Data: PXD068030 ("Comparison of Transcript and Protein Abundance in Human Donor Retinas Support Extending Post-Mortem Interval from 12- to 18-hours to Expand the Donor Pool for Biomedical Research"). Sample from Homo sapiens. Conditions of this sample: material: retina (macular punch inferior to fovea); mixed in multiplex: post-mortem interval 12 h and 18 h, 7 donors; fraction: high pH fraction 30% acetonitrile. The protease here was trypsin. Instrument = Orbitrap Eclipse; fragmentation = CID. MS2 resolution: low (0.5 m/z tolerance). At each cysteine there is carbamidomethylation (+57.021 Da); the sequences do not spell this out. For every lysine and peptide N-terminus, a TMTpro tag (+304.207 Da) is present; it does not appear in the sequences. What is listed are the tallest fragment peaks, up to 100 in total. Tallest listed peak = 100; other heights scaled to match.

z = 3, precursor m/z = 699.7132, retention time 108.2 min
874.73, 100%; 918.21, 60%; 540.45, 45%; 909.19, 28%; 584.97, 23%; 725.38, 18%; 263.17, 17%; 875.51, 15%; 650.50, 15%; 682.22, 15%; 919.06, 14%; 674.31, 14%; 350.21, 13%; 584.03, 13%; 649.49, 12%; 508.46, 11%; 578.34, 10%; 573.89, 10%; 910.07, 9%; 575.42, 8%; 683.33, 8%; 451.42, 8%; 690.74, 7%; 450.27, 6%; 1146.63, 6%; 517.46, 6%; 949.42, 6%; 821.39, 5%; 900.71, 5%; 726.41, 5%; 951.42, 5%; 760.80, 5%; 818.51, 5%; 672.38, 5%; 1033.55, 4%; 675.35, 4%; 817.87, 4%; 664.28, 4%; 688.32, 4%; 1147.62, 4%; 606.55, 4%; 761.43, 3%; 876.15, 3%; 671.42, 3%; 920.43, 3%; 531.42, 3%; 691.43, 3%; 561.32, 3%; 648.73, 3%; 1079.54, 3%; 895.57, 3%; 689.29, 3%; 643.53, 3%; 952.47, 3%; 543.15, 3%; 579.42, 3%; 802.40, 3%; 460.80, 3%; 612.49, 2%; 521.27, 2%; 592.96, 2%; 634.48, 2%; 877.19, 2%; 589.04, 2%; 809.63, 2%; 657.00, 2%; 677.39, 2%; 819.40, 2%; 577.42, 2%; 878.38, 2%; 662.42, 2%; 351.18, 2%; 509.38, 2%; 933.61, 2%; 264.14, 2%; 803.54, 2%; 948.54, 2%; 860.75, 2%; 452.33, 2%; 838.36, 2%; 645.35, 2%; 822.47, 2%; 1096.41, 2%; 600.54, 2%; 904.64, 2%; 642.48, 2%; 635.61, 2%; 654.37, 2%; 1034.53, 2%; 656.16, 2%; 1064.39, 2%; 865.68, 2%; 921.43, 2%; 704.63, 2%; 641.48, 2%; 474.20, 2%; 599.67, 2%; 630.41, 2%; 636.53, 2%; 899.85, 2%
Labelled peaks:
ion	m/z
y2	263.17
y3	350.21
y3 isotope	351.18
b8-18^2	508.46
b9^2	573.89
y5	577.42
y6-18	672.38
b14^2	874.73
b15-18^2	909.19
b15^2	918.21
b7	920.43
b7 isotope	921.43
y8	951.42
y8 isotope	952.47
b8	1033.55
b8 isotope	1034.53
b9	1146.63
b9 isotope	1147.62
Best hit: VGASEATLLNM(+15.99)LNISPF
Posterior probability: 90%
Lower-ranked matches: nothing close
Molecular formula: C87[13C]7H154N20[15N]2O29S
Mass error: +1.4 ppm
Matched intensity: 40%
Backbone bonds with an ion: 6 of 16
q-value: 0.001
Measured neutral mass: 2096.118 Da
Termini: one end was not made by the enzyme